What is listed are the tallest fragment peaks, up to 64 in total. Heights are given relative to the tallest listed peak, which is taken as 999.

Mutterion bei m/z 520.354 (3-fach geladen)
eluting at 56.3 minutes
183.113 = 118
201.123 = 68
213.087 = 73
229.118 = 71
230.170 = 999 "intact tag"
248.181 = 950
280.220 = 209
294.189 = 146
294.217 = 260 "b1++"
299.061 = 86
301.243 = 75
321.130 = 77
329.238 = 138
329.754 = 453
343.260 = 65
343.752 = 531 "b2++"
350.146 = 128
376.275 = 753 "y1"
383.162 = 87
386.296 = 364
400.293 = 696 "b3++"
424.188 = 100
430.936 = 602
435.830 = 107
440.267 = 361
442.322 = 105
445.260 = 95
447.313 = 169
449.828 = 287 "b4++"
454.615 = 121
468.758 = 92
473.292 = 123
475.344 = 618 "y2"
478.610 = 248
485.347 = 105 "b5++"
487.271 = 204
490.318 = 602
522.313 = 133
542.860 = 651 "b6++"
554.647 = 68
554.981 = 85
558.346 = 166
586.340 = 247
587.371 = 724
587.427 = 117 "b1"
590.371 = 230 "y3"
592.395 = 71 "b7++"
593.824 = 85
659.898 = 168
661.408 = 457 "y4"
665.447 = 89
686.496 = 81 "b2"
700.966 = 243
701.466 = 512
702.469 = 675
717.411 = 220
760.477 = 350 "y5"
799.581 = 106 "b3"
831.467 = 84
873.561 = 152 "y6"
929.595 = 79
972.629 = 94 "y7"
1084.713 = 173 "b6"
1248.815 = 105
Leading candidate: [TMT6plex]-K[TMT6plex]VIVADVK[TMT6plex] 99%
Modifications: a TMT 6/10/11-plex tag on the N-terminus, a TMT 6/10/11-plex tag on K1 and a TMT 6/10/11-plex tag on K8
Molecular formula: C64[13C]12H134N13[15N]3O17
Monoisotopic mass: 1558.0426 Da
Intensity explained: 41%
Protein: Argininosuccinate synthase (Ass, O97069)
Organism: Drosophila melanogaster
Precursor neutral mass: 1558.040 Da
Order not fixed by the main ion series: none

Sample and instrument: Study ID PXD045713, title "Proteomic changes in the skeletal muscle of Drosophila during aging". Organism of origin: Drosophila melanogaster. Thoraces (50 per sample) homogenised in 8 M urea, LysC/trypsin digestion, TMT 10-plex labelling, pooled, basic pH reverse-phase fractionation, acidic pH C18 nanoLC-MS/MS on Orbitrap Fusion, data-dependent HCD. Recorded for this sample: run type: fraction series; strain: w1118; material: thorax (skeletal muscle), male; mixed conditions: age 1 week and 8 weeks; fraction: 8. Protein digestion was performed with trypsin. Acquired on Orbitrap Fusion with HCD.